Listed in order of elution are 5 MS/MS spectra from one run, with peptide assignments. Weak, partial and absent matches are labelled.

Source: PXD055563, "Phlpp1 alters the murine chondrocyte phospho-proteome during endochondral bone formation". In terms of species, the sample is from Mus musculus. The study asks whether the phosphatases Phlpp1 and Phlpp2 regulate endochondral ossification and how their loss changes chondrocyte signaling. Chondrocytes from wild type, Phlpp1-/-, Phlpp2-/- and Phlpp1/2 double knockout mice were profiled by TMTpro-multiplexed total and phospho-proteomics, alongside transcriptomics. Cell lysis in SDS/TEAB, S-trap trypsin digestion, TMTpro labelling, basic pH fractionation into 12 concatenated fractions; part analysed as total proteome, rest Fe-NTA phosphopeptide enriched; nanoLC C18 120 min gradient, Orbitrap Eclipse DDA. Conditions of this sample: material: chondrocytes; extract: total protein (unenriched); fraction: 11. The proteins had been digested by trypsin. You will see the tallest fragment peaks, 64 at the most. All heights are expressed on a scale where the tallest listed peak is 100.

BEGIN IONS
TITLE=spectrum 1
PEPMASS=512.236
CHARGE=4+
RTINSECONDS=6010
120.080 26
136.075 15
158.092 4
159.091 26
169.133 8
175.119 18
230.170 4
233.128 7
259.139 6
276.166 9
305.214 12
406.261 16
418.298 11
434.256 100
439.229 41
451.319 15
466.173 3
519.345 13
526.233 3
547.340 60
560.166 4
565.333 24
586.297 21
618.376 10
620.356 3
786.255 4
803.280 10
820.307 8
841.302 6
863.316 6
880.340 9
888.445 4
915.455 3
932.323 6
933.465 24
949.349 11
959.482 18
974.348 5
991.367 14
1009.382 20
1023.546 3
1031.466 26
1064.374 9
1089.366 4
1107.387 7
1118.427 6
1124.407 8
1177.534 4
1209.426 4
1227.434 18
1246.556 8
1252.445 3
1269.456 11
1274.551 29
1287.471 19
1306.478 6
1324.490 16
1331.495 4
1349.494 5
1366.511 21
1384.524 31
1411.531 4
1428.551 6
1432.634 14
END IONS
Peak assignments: y1 175.119, y2 276.166, y3 439.229, y4 586.297, y9 1331.495, y10 1428.551, b1 434.256, b2 547.340, b3 618.376, b8 1274.551, y1-NH3 158.092, y2-NH3 259.139, y10-NH3 1411.531, a1 406.261, a2 519.345, a8 1246.556, imm. F 120.080, imm. Y 136.075, imm. W 159.091, tag ion 305.214
Top hit: (tmtpro)-ELAPYDENWFYTR with a calcium ion in place of two protons (+37.947 Da); the site is not settled, probability 0.90

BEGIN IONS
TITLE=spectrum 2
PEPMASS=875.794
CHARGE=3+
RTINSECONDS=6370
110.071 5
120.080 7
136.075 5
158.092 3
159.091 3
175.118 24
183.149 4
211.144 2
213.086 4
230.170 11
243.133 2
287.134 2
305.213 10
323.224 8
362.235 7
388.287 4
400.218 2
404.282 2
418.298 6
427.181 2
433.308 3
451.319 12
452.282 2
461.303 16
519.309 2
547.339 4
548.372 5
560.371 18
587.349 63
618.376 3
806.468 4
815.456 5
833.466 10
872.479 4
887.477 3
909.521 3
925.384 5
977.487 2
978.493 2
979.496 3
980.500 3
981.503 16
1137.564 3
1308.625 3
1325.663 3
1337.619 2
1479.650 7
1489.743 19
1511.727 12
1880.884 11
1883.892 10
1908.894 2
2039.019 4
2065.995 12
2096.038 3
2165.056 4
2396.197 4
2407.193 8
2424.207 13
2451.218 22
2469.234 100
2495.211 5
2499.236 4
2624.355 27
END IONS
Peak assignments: y1 175.118, y5 587.349, y7 815.456, y8 872.479, y14 1489.743, y20 2065.995, y21 2165.056, b1 362.235, b2 461.303, b3 560.371, b18 2039.019, b19 2096.038, y1-NH3 158.092, y2-NH3 287.134, y3-NH3 400.218, a2 433.308, tag ion 305.213
Top hit: (tmtpro)-GVVPLAGTDGETTTQGLDGLLER with a sodium ion in place of a proton (+21.982 Da) (unlocalised), probability 0.40

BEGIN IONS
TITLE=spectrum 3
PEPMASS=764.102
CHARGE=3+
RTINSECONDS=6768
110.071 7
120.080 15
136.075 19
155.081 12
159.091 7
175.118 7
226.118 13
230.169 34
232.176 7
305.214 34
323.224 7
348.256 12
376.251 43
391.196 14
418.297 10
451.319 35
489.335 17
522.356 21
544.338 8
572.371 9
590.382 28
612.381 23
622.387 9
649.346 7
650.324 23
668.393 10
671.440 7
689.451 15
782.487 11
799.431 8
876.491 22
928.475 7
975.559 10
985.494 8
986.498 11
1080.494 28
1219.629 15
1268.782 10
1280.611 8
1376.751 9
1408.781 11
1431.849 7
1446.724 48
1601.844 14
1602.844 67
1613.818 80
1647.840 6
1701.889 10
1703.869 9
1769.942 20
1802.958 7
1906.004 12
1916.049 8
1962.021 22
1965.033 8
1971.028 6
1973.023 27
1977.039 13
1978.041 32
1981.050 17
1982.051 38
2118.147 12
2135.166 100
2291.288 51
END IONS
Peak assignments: y1 451.319, y2 522.356, y11 1601.844, b1 376.251, b2 489.335, b3 590.382, b4 689.451, b3-H2O 572.371, b4-H2O 671.440, a1 348.256, imm. F 120.080, tag ion 305.214
Top hit: (tmtpro)-ALTVPELTQQVFDAK(tmtpro) plus a sodium ion in place of a proton (+21.982 Da), site not determined, probability 0.40

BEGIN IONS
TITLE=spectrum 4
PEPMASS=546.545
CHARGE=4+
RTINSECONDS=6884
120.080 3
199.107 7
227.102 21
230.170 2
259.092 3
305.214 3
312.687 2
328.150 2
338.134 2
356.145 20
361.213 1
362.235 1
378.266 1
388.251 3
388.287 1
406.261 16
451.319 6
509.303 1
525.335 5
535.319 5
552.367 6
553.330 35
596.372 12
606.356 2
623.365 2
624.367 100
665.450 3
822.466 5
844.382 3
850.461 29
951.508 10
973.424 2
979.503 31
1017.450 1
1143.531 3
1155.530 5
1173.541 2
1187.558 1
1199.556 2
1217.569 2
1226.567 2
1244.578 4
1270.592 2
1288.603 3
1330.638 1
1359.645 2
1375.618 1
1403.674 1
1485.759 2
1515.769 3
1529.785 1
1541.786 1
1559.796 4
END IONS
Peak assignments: y1 451.319, y2 552.367, y3 665.450, y11 1559.796, b1 406.261, b2 553.330, b3 624.367, b5 850.461, b6 1017.450, b8 1217.569, b9 1288.603, y11-H2O 1541.786, b2-H2O 535.319, b3-H2O 606.356, b8-H2O 1199.556, b9-H2O 1270.592, a1 378.266, a2 525.335, a3 596.372, a5 822.466, PE-CO internal 199.107, PE internal 227.102, imm. F 120.080, tag ion 305.214
Top hit: (tmtpro)-TFAPEEISAMVLTK(tmtpro) with a calcium ion in place of two protons (+37.947 Da) (unlocalised), probability 0.90

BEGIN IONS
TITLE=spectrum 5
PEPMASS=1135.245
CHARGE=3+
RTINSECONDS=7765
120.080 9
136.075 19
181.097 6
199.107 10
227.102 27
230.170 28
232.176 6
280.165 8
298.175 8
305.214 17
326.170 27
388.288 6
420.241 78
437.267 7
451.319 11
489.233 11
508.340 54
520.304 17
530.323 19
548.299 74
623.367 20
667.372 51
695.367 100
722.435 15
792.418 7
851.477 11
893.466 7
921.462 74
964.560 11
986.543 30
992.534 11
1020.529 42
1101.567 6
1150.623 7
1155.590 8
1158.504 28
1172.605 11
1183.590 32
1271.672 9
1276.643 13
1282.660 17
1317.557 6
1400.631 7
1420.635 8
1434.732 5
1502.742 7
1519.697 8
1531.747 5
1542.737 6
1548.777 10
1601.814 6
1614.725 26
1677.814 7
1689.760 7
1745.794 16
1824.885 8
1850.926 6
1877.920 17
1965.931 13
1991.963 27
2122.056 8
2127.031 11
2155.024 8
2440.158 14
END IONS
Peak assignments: y1 451.319, y2 508.340, y3 623.367, y4 722.435, y5 851.477, y6 964.560, y8 1150.623, y12 1677.814, y13 1824.885, y16 2122.056, b1 420.241, b2 548.299, b3 695.367, b4 792.418, b5 921.462, b6 1020.529, b7 1183.590, b8 1282.660, b13 1877.920, b14 1991.963, b15 2155.024, b18 2440.158, a2 520.304, a3 667.372, a5 893.466, a6 992.534, a7 1155.590, a15 2127.031, PT-H2O internal 181.097, PT internal 199.107, PE internal 227.102, VPT-H2O internal 280.165, VPT internal 298.175, PEV internal 326.170, PEVY internal 489.233, imm. F 120.080, imm. Y 136.075, tag ion 305.214
Top hit: (tmtpro)-DQFPEVYVPTVFENYVADIEVDGK(tmtpro), carrying a sodium ion in place of a proton (+21.982 Da) at an undetermined site, probability 0.90